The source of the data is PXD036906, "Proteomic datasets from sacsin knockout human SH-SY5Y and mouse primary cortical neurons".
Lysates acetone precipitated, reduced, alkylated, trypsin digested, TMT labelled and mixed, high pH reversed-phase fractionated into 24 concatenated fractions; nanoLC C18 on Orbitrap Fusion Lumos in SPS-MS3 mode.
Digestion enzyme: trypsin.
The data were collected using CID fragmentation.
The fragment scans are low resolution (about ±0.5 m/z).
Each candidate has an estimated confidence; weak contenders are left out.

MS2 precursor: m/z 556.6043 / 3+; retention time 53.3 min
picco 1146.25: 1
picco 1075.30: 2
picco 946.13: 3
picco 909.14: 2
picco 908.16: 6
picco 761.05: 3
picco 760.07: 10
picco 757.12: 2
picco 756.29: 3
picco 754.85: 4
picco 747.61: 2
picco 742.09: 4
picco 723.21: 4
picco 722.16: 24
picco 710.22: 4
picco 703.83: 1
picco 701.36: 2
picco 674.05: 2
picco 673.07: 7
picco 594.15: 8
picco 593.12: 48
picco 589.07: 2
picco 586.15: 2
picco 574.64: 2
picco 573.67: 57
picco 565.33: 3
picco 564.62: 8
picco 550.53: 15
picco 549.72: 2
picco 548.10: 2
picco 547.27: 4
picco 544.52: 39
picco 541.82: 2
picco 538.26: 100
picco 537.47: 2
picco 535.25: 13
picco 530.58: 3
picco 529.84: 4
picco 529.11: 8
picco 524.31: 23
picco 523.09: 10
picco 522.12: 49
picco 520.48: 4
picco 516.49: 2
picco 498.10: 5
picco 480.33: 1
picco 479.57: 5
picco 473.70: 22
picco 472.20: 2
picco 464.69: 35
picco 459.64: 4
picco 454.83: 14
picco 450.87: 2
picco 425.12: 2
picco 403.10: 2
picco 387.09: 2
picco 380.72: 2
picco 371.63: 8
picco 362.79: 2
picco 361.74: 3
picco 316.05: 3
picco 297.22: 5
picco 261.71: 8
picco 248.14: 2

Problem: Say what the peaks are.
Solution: 522.12 -> y_4; 593.12 -> y_5; 722.16 -> y_6; 361.74 -> y_6 2+; 908.16 -> y_7; 454.83 -> y_7 2+; 498.10 -> y_8 2+; 541.82 -> y_9 2+; 529.11 -> b_3; 586.15 -> b_4; 673.07 -> b_5; 760.07 -> b_6; 946.13 -> b_7; 473.70 -> b_7 2+; 1075.30 -> b_8; 538.26 -> b_8 2+; 573.67 -> b_9 2+; 742.09 -> b_6-H2O; 371.63 -> b_6-H2O 2+; 464.69 -> b_7-H2O 2+; 564.62 -> b_9-H2O 2+; 316.05 -> a_1; 261.71 -> y_4 2+ or y_2; 550.53 -> parent-H2O 3+; 523.09 -> y_4 M+1; 594.15 -> y_5 M+1; 674.05 -> b_5 M+1; 723.21 -> y_6 M+1; 761.05 -> b_6 M+1; 909.14 -> y_7 M+1

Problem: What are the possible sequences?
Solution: (tmt)-NQGGSSWEAPYSR
Estimated confidence: 99%

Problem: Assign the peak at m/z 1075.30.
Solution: Assignment for m/z 1075.30: b_8, i.e. the first 8 residues (NQGGSSWE), charge 1+.

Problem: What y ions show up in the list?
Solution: y4, y5, y6, y7, y8 and y9.

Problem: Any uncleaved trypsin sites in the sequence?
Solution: No.

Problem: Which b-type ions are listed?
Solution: b3, b4, b5, b6, b7, b8 and b9.